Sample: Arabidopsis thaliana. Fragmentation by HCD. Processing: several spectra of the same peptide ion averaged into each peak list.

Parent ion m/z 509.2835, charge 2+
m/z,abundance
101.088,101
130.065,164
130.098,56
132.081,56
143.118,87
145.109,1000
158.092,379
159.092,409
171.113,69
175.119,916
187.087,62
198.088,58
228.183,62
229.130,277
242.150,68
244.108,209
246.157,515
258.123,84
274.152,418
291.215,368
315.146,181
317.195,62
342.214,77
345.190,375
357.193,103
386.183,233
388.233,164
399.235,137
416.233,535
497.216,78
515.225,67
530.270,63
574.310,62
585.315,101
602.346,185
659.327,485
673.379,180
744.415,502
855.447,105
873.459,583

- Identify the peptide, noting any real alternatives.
  (itraq4)-EAAWGLAR
Assignment confidence: 99%
Lower-ranked matches: none close

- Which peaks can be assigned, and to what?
  145.109 (tag ion), 175.119 (y1), 246.157 (y2), 744.415 (y7), 659.327 (b5), 274.152 (b1), 159.092 (imm. W), 158.092 (y1-NH3), 345.190 (b2), 229.130 (y2-NH3), 386.183 (AAWG internal), 244.108 (WG internal), 602.346 (y5), 315.146 (AWG internal), 673.379 (y6), 388.233 (a3), 399.235 (y4-NH3), 357.193 (WGL internal), 585.315 (y5-NH3), 143.118 (GL-CO internal), 258.123 (AW internal), 342.214 (y3-NH3), 171.113 (GL internal), 242.150 (GLA internal), 317.195 (a2)

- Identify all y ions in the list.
  y1, y2, y5, y6 and y7.

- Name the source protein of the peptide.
  Fructose-bisphosphate aldolase 1, chloroplastic (FBA1, Q9SJU4), residues 204 to 211 (shared; other genes: 2).

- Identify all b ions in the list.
  b1, b2 and b5.